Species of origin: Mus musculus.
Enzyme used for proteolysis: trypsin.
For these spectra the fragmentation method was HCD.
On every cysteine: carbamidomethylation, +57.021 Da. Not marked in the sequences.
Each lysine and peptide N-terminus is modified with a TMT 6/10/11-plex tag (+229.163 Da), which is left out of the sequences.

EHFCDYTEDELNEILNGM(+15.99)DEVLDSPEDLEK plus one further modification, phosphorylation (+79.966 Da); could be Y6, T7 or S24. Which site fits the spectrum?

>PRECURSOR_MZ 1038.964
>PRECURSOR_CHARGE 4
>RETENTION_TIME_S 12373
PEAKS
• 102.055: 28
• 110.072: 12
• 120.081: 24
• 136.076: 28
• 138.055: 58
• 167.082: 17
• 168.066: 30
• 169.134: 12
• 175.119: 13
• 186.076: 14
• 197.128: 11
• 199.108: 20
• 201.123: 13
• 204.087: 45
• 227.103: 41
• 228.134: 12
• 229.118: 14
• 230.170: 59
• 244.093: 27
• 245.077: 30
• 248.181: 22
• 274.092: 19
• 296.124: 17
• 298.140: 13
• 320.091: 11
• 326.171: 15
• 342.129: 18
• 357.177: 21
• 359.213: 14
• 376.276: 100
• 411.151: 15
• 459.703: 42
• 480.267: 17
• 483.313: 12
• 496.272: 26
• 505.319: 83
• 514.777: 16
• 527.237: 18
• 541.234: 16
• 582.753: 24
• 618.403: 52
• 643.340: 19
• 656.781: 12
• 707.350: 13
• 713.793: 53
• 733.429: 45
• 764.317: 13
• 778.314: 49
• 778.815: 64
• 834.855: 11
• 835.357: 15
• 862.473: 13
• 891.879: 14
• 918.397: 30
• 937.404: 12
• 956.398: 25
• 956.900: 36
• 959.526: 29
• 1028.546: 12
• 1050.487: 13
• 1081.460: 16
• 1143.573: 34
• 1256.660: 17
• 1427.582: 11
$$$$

The ions b9(2+) at 713.793, b10(2+) at 778.314 and b13(2+) at 956.398 fit S24 and not T7. Fits S24, not Y6: b9(2+) at 713.793, b10(2+) at 778.314 and b13(2+) at 956.398. The modification is on S24: EHFCDYTEDELNEILNGM(+15.99)DEVLDS(+79.97)PEDLEK.

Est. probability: 99%
Fragment annotation:
102.055 imm(E)
110.072 imm(H)
120.081 imm(F)
136.076 imm(Y)
199.108 internal-PE-CO
201.123 internal-EV-CO
227.103 internal-PE
228.134 internal-LN
229.118 internal-EV
230.170 tag ion
244.093 internal-NE
245.077 internal-ED
320.091 internal-GM(+15.99)D
342.129 internal-PED
357.177 internal-ELN
359.213 b1
376.276 y1
459.703 b5(2+)
480.267 y6(2+)
496.272 b2
505.319 y2
514.777 y7-H3PO4(2+)
541.234 b6(2+)
582.753 b7-H2O(2+)
618.403 y3
643.340 b3
713.793 b9(2+)
733.429 y4
778.314 b10(2+)
778.815 b10(2+) isotope
834.855 b11(2+)
835.357 b11(2+) isotope
862.473 y5
891.879 b12(2+)
918.397 b5
956.398 b13(2+)
956.900 b13(2+) isotope
959.526 y6
1028.546 y7-H3PO4
1081.460 b6
1143.573 y8-H3PO4
1256.660 y9-H3PO4